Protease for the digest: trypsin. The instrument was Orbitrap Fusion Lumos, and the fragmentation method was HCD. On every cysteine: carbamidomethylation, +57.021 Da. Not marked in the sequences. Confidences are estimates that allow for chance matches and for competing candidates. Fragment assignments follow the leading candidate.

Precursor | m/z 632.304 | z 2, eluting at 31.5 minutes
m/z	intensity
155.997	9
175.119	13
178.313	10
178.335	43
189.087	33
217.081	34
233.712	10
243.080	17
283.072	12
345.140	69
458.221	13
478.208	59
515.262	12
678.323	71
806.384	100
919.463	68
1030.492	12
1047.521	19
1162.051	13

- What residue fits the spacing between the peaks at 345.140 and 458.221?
  The difference is 113.081, which corresponds to leucine or isoleucine (L/I), residue mass 113.084.

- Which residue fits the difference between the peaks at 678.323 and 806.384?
  Measured gap 128.061 versus residue mass 128.059: a match to glutamine (Q).

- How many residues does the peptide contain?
  Residues: 11.

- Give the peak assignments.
  y1 +R: 175.119
y4 +GMD: 478.208
y6 +SL: 678.323
y7 +Q: 806.384
y8 +L: 919.463
y9 +Q: 1047.521
b2 +SE: 217.081
b3 +Q: 345.140
b4 +L: 458.221
y9-NH3: 1030.492
y9-H2O^2+: 515.262
a2: 189.087

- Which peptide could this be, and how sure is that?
  SEQLQSLGMDR (prob. 99%)

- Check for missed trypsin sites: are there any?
  No.

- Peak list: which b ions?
  b2, b3 and b4.

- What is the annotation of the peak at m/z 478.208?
  m/z 478.208 is assigned as y4, that is, the last 4 residues (GMDR), charge 1+.

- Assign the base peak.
  That peak, m/z 806.384, is y7: the last 7 residues (QSLGMDR), charge 1+.